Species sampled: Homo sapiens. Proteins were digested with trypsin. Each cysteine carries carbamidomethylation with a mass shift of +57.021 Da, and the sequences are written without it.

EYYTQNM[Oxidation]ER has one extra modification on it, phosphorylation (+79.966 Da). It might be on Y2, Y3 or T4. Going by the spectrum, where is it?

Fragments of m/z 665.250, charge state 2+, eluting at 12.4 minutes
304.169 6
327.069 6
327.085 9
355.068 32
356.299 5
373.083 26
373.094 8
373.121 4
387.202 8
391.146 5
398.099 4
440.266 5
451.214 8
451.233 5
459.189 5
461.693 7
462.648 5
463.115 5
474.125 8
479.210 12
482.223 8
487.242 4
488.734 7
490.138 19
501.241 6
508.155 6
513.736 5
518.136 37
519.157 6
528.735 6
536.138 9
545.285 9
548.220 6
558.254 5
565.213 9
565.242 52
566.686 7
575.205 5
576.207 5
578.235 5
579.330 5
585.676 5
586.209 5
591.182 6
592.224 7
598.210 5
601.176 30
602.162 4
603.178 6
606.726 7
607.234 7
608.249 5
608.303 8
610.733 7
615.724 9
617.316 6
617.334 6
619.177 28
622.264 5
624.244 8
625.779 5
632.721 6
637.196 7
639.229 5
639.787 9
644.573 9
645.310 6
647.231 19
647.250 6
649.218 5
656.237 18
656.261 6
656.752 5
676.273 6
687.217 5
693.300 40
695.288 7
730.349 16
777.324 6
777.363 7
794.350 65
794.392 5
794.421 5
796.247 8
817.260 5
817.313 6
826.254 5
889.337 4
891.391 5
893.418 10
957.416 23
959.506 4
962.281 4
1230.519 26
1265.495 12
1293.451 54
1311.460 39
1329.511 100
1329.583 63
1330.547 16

Modification at Y2 explains b(2) at 373.083, y(7)++ at 479.210 and y(7) at 957.416; modification at Y3 does not. Take b(2) at 373.083, y(6) at 794.350 and y(7) at 957.416: this evidence fits Y2 and not T4. The site turns out to be Y2: EY[Phospho]YTQNM[Oxidation]ER.

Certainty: 99%
Fragment assignments: b(2)-H2O at 355.068, b(2) at 373.083, y(3)-CH4SO at 387.202, y(7)++ at 479.210, y(4)-CH4SO at 501.241, a(3) at 508.155, b(3)-H2O at 518.136, b(3) at 536.138, y(4)-NH3 at 548.220, y(4) at 565.242, b(4)-H2O at 619.177, b(4) at 637.196, prec-H2O++ at 656.237, y(5)-NH3 at 676.273, y(5) at 693.300, y(6)-CH4SO at 730.349, y(6)-NH3 at 777.324, y(6) at 794.350, y(7)-CH4SO at 893.418, y(7) at 957.416